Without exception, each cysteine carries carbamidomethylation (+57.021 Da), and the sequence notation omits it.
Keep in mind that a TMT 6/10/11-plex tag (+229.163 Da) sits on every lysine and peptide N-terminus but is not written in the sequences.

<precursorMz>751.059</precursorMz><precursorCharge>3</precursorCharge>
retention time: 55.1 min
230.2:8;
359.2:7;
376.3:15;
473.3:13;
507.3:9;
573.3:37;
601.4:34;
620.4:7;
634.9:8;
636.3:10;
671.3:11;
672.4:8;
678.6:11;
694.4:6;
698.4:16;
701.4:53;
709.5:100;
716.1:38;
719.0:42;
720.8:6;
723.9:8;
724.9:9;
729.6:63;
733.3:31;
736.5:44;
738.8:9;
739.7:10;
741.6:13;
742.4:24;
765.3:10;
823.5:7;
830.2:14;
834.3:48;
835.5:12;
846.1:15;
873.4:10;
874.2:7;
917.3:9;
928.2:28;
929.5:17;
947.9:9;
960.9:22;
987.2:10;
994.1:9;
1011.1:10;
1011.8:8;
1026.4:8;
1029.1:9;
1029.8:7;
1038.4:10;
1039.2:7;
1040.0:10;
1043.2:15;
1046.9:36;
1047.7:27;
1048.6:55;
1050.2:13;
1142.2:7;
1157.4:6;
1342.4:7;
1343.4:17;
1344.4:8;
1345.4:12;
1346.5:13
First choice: TSSTLDSEGTFNSYRK 0.99
Formula: C91[13C]8H157N23[15N]2O34 | From protein: TBC1 domain family member 5 (TBC1D5, Q92609) | Order not shown by the fragments: S3-T4, S7-E8, G9-T10, N12-R15
Annotated peaks: 376.3 [y1+]; 473.3 [y10+++]; 601.4 [y8++]; 678.6 [b11++]; 709.5 [y10++]; 719.0 [b5+]; 765.3 [y4-NH3+]; 823.5 [y12++]; 834.3 [b6+]; 835.5 [b6+ iso1]; 917.3 [y14++]; 960.9 [y15++]; 1026.4 [y6-NH3+]; 1043.2 [y6+]; 1050.2 [b8+]

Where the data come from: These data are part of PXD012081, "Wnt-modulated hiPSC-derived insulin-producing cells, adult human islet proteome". Species sampled: Homo sapiens. Sample details: run type: fraction series; material: hiPSC-derived pancreatic endocrine cells and adult pancreatic islets (mixed in TMT pool); extract: basic pH reversed-phase peptide fraction. The proteins had been digested by trypsin. Precursors were fragmented using CID; instrument: Orbitrap Fusion. Expect fragment mass errors of up to 0.5 m/z.